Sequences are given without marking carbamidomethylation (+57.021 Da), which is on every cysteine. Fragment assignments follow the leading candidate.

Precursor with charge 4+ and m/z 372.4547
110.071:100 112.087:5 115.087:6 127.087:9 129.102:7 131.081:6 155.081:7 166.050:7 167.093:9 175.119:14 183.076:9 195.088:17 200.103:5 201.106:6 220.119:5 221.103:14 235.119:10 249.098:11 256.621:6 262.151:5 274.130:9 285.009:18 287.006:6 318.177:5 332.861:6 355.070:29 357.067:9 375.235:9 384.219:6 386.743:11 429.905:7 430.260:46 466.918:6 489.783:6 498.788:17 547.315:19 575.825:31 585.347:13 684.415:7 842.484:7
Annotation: 175.119 y1 +R | 262.151 y2 +S | 375.235 y3 +I | 386.743 y7^2 | 430.260 y8^2 +S | 498.788 y9^2 +H | 332.861 y9^3 | 547.315 y10^2 +P | 575.825 y11^2 +G | 384.219 y11^3 | 429.905 y12^3 +H | 200.103 b2 +AQ | 585.347 y5-17 | 684.415 y6-17 | 842.484 y8-17 | 489.783 y9-18^2 | 183.076 b2-17 | 127.087 internal GP-28 | 155.081 internal GP | 167.093 internal HG-28 | 195.088 internal HG | 235.119 internal PH | 110.071 H immonium | 112.087 R-17 immonium
Top hit: AQHGPHSAVARISR
ID confidence: 0.99
Modifications: none; Mass error: -1.1 ppm; Explained intensity: 71%; Protein: Syntaxin-11 (STX11, O75558); Residues: 116-129; Species: Homo sapiens; Order taken from the database: A1-Q2, A8-R11

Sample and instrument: The material is from Homo sapiens. Experimental condition: strain: EBV-transformed B-lymphoblastoid cell line; material: cells; medium: RPMI with 10% fetal calf serum; extract: HLA-DQ bound peptides, anti-DQ affinity purification and acid elution; method: nano-LC C18, Q Exactive data-dependent acquisition, positive mode. Fragment ions were generated by HCD.